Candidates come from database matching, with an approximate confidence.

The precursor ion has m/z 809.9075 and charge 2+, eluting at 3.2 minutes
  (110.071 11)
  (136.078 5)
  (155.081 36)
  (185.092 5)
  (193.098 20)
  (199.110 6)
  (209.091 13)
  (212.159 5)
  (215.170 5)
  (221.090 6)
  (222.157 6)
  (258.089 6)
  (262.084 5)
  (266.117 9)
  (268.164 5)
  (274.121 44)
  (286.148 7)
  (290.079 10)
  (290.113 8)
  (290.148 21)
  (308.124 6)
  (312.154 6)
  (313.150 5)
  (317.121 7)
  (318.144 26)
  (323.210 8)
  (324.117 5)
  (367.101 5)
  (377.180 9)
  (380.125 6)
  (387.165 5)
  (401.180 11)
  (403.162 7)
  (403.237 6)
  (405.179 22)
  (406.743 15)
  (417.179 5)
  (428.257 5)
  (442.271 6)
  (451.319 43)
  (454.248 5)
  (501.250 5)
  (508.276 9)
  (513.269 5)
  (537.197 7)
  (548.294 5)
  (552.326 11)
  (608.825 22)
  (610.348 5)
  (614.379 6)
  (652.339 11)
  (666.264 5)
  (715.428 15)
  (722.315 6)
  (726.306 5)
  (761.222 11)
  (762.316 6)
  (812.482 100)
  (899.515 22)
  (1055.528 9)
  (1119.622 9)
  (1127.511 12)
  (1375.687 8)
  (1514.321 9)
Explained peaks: 451.319 = y1 +K[+304.2071]; 614.379 = y2 +Y; 715.428 = y3 +T; 812.482 = y4 +P; 899.515 = y5 +S; 608.825 = y8^2 +PGY; 274.121 = b2 +IC[+57.0215]; 403.162 = b3 +E; 290.113 = int GYS-H2O; 308.124 = int GYS; 318.144 = int PGY; 405.179 = int PGYS; 136.078 = imm Y
Match: IC[+57.0215]EPGYSPTYK[+304.2071]
Confidence in the match: 0.99
Mods: carbamidomethylation on C2 and a TMTpro tag on K11 | Elemental formula: C67[13C]7H112N14[15N]2O22S | Precursor mass error: -1.8 ppm | Cleavages seen: 7 of 10 | Species: Homo sapiens | Measured neutral mass: 1617.800 Da

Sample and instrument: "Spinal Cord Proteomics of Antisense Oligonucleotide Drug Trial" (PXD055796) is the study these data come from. The sample was obtained from Homo sapiens. The sample: run type: fraction series; material: spinal cord tissue; extract: high-pH reversed-phase peptide fraction; fraction: 58. Enzyme used for proteolysis: trypsin. Tandem mass spectra were obtained on Orbitrap Astral by means of HCD fragmentation.